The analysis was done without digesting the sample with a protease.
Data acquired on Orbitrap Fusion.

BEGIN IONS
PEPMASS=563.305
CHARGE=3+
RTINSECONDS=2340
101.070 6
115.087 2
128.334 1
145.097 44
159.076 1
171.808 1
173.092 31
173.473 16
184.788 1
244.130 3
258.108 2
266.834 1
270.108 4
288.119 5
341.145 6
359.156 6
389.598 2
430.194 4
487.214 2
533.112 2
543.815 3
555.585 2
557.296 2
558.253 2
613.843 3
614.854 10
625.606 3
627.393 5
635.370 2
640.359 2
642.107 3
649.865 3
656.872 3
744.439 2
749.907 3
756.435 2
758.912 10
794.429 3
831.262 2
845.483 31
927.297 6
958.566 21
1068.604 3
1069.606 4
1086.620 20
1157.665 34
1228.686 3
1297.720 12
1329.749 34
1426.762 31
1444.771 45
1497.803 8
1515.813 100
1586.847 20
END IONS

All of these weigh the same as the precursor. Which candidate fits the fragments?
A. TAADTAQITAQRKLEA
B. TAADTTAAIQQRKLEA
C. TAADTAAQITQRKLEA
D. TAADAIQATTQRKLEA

Answer: C
Matches (b and y ions) = 11 for A, 10 for B, 14 for C and 10 for D.

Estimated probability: 99%
Peak labels: 744.439 (y_6), 845.483 (y_7 +T), 958.566 (y_8 +I), 1086.620 (y_9 +Q), 543.815 (y_9(2+)), 1157.665 (y_10 +A), 614.854 (y_11(2+) +A), 1329.749 (y_12 +T), 1444.771 (y_13 +D), 1515.813 (y_14 +A), 1586.847 (y_15 +A), 173.092 (b_2 +TA), 244.130 (b_3 +A), 359.156 (b_4 +D), 1068.604 (y_9-H2O), 1069.606 (y_9-NH3), 656.872 (y_12-NH3(2+)), 1426.762 (y_13-H2O), 1497.803 (y_14-H2O), 341.145 (b_4-H2O), 145.097 (a_2), 557.296 (precursor-H2O(3+)), 258.108 (AAD internal), 270.108 (ADT-H2O internal), 288.119 (ADT internal), 101.070 (imm(Q))